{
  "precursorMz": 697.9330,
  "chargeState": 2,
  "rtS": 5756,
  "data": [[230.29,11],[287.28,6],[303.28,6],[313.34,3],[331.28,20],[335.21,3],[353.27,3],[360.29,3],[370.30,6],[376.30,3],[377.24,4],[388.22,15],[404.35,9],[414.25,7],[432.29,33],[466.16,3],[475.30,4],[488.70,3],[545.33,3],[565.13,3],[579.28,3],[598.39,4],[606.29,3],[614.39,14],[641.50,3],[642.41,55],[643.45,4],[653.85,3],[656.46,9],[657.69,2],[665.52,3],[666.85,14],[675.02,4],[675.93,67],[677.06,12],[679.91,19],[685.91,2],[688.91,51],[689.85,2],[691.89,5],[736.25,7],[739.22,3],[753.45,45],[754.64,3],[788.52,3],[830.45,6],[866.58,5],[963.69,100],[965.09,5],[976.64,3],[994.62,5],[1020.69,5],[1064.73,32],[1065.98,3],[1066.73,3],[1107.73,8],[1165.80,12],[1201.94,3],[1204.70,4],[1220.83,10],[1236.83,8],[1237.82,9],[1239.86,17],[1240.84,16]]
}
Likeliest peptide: (tmt)-TTPLPPGTILR, confident, 99%
Calculated mass: 1393.8496 Da
Explained intensity: 57%
From protein: PH domain-containing protein (PAPYR_4931, A0ABQ8UIS6)
Precursor neutral mass: 1393.851 Da
Order taken from the database: P6-T8
Peak assignments: 303.28 a1; 331.28 b1; 377.24 y7++; 404.35 a2; 414.25 b2-H2O; 432.29 b2; 614.39 a4; 642.41 b4; 643.45 b4 iso1; 656.46 y6; 688.91 p-H2O++; 753.45 y7; 754.64 y7 iso1; 866.58 y8; 963.69 y9; 976.64 b8-H2O; 994.62 b8; 1064.73 y10; 1107.73 b9; 1220.83 b10

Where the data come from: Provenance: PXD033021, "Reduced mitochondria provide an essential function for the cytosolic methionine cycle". The analysed material came from Paratrimastix pyriformis. Conditions of this sample: material: cells; tmt channels: differential centrifugation subcellular fractions (LOPIT). The peptides come from proteins digested with trypsin. Measured on Orbitrap Fusion (CID). MS2 resolution: low (0.5 m/z tolerance).